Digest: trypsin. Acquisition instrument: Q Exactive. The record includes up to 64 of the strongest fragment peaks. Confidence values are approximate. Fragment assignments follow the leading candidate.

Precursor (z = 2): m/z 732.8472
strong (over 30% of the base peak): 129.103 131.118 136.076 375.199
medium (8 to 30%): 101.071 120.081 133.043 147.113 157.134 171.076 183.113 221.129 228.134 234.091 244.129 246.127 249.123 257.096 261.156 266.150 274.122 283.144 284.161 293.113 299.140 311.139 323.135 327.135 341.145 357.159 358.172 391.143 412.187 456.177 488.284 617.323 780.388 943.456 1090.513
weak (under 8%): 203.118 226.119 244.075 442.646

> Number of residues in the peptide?
Residue count: 11.

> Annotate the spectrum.
147.113 (y1), 261.156 (y2), 375.199 (y3), 488.284 (y4), 617.323 (y5), 780.388 (y6), 943.456 (y7), 1090.513 (y8), 274.122 (b2), 129.103 (y1-H2O), 244.129 (y2-NH3), 358.172 (y3-NH3), 357.159 (b3-H2O), 246.127 (a2), 412.187 (internal-TFY), 456.177 (internal-YYE), 120.081 (imm(F)), 133.043 (imm(C(cam))), 136.076 (imm(Y))

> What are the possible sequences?
  LC[+57.0215]TFYYELNNK (very high)

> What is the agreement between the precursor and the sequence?
Error in ppm: +3.0 (calculated m/z 732.8450).

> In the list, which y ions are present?
y1, y2, y3, y4, y5, y6, y7 and y8.